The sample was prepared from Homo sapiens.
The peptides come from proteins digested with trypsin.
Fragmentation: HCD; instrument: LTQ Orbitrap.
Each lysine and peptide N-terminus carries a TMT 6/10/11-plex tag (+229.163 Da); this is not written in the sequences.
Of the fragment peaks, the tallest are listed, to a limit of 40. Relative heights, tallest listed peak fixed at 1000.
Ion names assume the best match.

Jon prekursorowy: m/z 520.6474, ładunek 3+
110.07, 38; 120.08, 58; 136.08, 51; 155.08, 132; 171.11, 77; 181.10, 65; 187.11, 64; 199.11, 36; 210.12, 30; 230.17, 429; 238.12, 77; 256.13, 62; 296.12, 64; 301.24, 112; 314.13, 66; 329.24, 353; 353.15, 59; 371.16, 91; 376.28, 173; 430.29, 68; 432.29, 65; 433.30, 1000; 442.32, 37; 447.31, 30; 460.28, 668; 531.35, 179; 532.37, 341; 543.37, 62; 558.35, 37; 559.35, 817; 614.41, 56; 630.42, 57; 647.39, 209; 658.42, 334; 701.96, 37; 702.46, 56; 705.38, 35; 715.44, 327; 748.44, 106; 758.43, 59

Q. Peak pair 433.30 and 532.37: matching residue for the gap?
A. Observed 99.07, residue mass 99.07, matched to valine (V).

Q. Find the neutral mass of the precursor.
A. The neutral mass is 1558.920 Da, from (m/z − 1.00728) × 3.

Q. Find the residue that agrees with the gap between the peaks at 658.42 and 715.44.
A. The spacing comes out at 57.02. That corresponds to glycine (G), residue mass 57.02.

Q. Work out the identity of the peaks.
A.
GP internal 155.08
PT-CO internal 171.11
PT-H2O internal 181.10
PT internal 199.11
whole tag 230.17
GPT-H2O internal 238.12
GPT internal 256.13
PTD-H2O internal 296.12
a1 301.24
PTD internal 314.13
b1 329.24
GPTD internal 371.16
y1 376.28
a2 432.29
y2 433.30
b2 460.28
a3 531.35
y3 532.37
b3 559.35
a4 630.42
y4 647.39
b4 658.42
b5 715.44
y5 748.44

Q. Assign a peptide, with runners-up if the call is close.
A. VMVVGPTDVGK, 99%

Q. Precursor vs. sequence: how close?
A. Calculated m/z 520.6459 implies an error of +2.9 ppm.